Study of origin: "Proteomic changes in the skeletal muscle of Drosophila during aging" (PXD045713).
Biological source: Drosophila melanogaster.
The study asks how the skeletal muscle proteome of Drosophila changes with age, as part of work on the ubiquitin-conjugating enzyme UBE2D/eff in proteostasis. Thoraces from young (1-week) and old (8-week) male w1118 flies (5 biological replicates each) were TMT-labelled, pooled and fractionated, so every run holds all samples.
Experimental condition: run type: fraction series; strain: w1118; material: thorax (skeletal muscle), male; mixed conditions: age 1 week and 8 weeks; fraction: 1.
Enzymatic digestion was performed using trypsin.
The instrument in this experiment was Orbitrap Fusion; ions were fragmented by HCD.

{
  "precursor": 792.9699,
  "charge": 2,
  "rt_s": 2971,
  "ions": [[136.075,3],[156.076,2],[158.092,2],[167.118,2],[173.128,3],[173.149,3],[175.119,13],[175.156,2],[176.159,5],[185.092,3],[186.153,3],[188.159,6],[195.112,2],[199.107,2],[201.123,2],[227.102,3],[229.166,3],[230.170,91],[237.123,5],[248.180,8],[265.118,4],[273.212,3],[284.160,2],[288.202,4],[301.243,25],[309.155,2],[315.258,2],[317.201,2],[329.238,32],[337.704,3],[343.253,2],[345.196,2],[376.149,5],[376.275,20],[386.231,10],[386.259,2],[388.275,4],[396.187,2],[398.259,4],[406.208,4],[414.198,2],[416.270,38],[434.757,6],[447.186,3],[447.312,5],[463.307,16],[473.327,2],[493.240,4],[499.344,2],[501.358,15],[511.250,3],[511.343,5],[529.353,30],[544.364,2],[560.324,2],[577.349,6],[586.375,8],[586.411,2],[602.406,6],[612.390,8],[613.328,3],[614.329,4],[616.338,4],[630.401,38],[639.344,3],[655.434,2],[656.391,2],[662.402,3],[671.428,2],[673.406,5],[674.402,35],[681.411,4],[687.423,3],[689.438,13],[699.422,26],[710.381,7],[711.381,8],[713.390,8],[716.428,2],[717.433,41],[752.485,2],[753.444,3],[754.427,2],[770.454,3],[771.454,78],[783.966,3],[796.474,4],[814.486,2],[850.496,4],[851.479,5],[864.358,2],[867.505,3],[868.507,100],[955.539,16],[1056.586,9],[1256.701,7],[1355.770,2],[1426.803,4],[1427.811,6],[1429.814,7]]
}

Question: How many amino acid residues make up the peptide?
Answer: A total of 11 residues.

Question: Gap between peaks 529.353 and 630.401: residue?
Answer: Measured gap 101.048 versus residue mass 101.048: a match to threonine (T).

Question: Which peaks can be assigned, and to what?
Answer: 167.118 [internal PP-CO], 173.128 [internal SL-CO], 185.092 [internal SP], 195.112 [internal PP], 201.123 [internal SL], 230.170 [cleaved tag], 301.243 [a1+], 309.155 [internal PPN], 329.238 [b1+], 376.275 [y1+], 386.231 [y5++], 388.275 [a2+], 396.187 [internal PPNS], 398.259 [b2-H2O+], 406.208 [internal PPPN], 416.270 [b2+], 434.757 [y6++], 463.307 [y2+], 493.240 [internal PPPNS], 501.358 [a3+], 511.343 [b3-H2O+], 529.353 [b3+], 560.324 [y3-NH3+], 577.349 [y3+], 602.406 [a4+], 612.390 [b4-H2O+], 630.401 [b4+], 656.391 [y4-H2O+], 674.402 [y4+], 689.438 [a5+], 699.422 [b5-H2O+], 717.433 [b5+], 753.444 [y5-H2O+], 754.427 [y5-NH3+], 771.454 [y5+], 783.966 [parent-H2O++], 796.474 [b6-H2O+], 814.486 [b6+], 850.496 [y6-H2O+], 851.479 [y6-NH3+], 868.507 [y6+], 955.539 [y7+], 1056.586 [y8+], 1256.701 [y10+]

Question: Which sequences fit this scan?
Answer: [TMT6plex]-VSLTSPPPNSK[TMT6plex]
ID confidence: 0.99

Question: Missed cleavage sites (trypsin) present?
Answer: No.